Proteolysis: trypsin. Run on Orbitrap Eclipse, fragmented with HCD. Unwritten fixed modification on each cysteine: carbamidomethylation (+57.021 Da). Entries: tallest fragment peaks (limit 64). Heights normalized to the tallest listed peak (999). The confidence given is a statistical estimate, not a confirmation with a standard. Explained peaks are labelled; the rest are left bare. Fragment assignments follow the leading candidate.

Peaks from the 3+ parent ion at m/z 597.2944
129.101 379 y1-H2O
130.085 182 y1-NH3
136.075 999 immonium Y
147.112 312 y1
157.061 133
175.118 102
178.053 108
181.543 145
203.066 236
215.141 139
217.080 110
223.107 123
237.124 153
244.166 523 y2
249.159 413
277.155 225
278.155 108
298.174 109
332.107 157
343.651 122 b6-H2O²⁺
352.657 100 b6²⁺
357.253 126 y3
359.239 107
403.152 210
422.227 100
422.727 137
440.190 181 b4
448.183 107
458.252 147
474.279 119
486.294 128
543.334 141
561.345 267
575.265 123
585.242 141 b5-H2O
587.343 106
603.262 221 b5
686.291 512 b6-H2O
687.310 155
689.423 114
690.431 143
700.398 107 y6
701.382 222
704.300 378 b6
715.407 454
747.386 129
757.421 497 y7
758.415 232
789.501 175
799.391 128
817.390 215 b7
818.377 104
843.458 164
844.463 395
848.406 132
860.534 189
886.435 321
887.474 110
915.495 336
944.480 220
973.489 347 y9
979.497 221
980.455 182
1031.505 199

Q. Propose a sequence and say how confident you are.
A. HSQSYTLSEGSQQLPK 0.98

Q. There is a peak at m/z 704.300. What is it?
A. m/z 704.300 is labelled b6, which refers to the first 6 residues (HSQSYT), charge 1+.

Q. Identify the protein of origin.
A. Isoform B of Annexin A13 (ANXA13, P27216-2), residues 5 to 20.